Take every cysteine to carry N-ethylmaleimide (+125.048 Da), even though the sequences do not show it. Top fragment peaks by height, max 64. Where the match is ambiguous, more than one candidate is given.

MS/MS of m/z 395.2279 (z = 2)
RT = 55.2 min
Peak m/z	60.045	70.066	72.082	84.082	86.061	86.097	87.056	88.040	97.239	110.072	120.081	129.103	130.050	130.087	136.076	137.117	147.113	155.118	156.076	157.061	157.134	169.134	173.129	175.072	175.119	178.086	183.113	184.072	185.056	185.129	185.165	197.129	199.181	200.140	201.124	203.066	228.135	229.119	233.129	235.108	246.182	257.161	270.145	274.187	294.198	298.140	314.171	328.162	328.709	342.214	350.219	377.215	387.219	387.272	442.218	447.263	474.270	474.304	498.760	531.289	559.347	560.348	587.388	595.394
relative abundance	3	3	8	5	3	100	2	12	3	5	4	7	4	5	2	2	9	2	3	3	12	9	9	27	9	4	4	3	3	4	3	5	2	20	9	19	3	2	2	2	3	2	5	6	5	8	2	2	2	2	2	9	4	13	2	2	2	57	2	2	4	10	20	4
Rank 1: DSLSLVR, probability 95%
Modifications: none | Elemental formula: C33H60N10O12 | Monoisotopic mass: 788.4392 Da | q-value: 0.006 | Protein: Ethanolamine kinase (eas, P54352) | Protein positions: 26-32 | Organism: Drosophila melanogaster | Observed mass: 788.441 Da | Residues the ladder does not order: D1-S2
Peaks accounted for:
60.045	S immonium
72.082	V immonium
86.097	L/I immonium
88.040	a1
173.129	int(SL-CO)
175.072	a2
175.119	y1
183.113	int(SL-H2O)
185.056	b2-H2O
201.124	int(SL)
203.066	b2
257.161	y2-NH3
274.187	y2
294.198	y5^2
298.140	b3-H2O
328.709	y6-H2O^2
387.272	y3
474.304	y4
587.388	y5

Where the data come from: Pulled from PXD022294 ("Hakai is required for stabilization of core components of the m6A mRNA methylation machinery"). Sampled organism(s): Drosophila melanogaster. Sample details: strain: S2R+; material: cells; silac mix: Hakai knockdown (heavy) vs lacZ control knockdown (light), forward. The peptides result from digestion with trypsin. Measured on Q Exactive Plus (HCD).